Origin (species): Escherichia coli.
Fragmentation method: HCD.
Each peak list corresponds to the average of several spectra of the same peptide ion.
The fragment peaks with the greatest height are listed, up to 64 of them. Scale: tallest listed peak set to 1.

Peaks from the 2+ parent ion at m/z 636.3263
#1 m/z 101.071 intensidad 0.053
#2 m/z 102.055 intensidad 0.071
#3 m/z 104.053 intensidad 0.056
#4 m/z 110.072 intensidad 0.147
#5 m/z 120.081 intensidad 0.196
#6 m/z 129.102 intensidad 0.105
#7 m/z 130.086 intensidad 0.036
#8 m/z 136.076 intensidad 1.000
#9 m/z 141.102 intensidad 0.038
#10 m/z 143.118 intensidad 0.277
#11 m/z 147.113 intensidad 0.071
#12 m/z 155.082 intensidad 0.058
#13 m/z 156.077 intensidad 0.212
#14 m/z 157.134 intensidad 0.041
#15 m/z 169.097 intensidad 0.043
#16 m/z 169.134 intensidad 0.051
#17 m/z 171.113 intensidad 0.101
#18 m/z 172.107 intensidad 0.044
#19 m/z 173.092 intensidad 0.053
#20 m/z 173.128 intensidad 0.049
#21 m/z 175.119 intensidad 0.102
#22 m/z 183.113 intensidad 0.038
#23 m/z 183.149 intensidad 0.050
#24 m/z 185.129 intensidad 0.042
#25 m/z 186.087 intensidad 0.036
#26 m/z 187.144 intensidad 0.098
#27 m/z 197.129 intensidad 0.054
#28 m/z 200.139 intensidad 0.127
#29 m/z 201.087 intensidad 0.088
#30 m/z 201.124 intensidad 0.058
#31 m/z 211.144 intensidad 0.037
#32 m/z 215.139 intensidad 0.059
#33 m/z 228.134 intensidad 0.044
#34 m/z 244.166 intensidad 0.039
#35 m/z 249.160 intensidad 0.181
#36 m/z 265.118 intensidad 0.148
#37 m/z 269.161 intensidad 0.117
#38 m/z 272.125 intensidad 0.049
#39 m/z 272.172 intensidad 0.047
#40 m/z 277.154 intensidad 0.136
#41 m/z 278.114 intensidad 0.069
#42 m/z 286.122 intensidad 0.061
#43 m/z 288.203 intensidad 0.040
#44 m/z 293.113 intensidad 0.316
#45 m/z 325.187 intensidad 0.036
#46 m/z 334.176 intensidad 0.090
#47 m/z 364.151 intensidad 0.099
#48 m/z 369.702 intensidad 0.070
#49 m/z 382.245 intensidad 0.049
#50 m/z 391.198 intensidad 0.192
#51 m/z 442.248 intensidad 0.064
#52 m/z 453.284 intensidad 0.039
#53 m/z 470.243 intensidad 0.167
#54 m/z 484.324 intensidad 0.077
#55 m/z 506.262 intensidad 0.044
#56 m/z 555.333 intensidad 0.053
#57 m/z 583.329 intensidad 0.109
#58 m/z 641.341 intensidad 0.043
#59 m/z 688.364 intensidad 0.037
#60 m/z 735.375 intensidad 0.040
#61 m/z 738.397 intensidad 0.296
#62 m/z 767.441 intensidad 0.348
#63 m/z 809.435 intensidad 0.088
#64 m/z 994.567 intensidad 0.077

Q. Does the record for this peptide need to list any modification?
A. No, none to report.

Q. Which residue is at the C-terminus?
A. H (histidine).

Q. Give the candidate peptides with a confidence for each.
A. GIYEAPGMALLH [99%]

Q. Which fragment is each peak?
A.
102.055  immonium E
104.053  immonium M
110.072  immonium H
136.076  immonium Y
143.118  a(2)
156.077  y(1)
171.113  b(2)
269.161  y(2)
286.122  int PGM
334.176  b(3)
364.151  int YEA
369.702  y(7)++
382.245  y(3)
453.284  y(4)
470.243  int PGMAL
583.329  int PGMALL
641.341  y(6)
738.397  y(7)
809.435  y(8)

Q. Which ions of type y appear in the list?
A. y1, y2, y3, y4, y6, y7 and y8.

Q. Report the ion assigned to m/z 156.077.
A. Peak at m/z 156.077, assigned y(1): the last residue (H), charge 1+.

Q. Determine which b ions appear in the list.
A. b2 and b3.